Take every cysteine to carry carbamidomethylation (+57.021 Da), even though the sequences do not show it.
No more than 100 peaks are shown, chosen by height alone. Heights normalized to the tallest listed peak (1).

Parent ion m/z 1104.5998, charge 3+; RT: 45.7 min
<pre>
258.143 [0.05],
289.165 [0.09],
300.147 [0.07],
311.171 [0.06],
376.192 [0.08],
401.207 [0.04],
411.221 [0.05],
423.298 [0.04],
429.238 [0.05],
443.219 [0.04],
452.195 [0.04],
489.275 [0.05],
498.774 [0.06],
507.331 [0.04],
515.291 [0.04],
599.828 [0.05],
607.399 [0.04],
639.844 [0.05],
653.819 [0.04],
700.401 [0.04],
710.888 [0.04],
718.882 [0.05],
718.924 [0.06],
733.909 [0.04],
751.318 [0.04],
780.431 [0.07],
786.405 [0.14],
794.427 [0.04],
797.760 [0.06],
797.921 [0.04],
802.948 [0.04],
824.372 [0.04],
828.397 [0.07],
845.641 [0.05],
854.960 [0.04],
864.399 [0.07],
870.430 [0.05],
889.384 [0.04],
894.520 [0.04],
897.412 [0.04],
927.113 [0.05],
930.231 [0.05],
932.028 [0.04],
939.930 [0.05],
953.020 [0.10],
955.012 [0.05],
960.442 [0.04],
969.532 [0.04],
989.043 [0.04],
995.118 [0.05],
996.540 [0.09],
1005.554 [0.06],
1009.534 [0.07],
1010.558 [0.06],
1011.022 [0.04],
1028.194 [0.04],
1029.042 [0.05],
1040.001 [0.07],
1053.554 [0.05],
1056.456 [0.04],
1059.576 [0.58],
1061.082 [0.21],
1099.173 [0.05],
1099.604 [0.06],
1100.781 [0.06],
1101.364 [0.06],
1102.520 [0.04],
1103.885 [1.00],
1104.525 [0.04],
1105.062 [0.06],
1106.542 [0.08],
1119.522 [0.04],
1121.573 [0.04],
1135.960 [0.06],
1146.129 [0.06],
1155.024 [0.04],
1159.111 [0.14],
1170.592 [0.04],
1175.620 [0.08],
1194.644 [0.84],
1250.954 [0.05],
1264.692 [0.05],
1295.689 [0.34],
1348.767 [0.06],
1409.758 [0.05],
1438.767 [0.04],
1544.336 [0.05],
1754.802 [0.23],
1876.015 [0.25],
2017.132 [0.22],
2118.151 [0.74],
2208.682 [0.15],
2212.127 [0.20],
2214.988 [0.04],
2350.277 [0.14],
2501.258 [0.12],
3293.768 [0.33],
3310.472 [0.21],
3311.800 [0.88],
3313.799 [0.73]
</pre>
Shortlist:
- KPAPLVLMVEQETPALEGLTPTPLPAEISNR	90%
Calculated mass: 3310.7847 Da | Error: -2.1 ppm | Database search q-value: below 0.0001 | Protein's organism: Caulobacter vibrioides | Observed mass: 3310.778 Da | Residues whose order the peaks leave open: K1-L5, V6-Q11, P14-A15, E17-L19, P21-T22, P23-L24, P25-E27, N30-R31
Peak identities: prec (3311.800) | y(11) (1194.644) | b(20) (2118.151) | b(20)^2 (1059.576) | y(12) (1295.689) | y(18) (1876.015) | b(19) (2017.132) | y(7) (786.405) | y(2) (289.165) | y(9) (996.540) | y(3) (376.192) | b(21)-NH3^2 (1099.604) | y(9)^2 (498.774) | int. PALE (411.221) | y(4) (489.275) | b(13)^2 (718.882) | y(20)^2 (1053.554) | y(12)-NH3^2 (639.844) | int. PLVL (423.298) | y(19)^2 (989.043) | y(15)^2 (797.921) | b(15)^2 (802.948) | b(15)-NH3^2 (794.427) | b(5) (507.331)

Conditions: Source species: Caulobacter vibrioides NA1000. Sample details: strain: NA1000; material: whole cells. The sample was digested using trypsin. Note that the instrument was timsTOF Pro.